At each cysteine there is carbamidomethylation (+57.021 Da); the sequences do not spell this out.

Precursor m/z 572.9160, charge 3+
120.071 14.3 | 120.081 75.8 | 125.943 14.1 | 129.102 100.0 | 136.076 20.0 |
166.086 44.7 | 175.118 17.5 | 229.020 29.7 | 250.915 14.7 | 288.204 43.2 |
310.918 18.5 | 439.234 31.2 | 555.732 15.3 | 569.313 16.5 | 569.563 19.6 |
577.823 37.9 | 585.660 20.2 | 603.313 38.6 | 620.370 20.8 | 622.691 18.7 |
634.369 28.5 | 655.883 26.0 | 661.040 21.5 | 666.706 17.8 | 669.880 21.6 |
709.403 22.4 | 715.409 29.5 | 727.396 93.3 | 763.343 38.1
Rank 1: KFYPCEECAEDLR
Reliability: fairly confident
Molecular formula: C73H109N19O25S2; Calculated mass: 1715.7283 Da; Mass error: -1.3 ppm; Share of listed intensity explained: 29%; Cleavages seen: 5 of 12; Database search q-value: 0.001; Protein: FAD-linked sulfhydryl oxidase ALR (GFER, P55789); Protein's organism: Homo sapiens; Neutral mass: 1715.726 Da
Peak annotations: 120.081 F immonium | 136.076 Y immonium | 175.118 y1 | 288.204 y2 | 439.234 b3 | 603.313 y5 | 763.343 y6

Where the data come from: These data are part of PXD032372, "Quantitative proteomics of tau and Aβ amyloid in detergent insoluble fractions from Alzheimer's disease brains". The sample comes from Homo sapiens. Sarkosyl-insoluble pellets from frontal cortex of Alzheimer's disease brains were analysed by quantitative proteomics to measure amyloid-beta and tau peptides and their modifications. All runs are from AD brains; there is no control group. Sample details: material: frontal cortex; clinical group: Alzheimer's disease. Digestion: Lys-N. Note that the data were acquired on Orbitrap Eclipse with HCD fragmentation.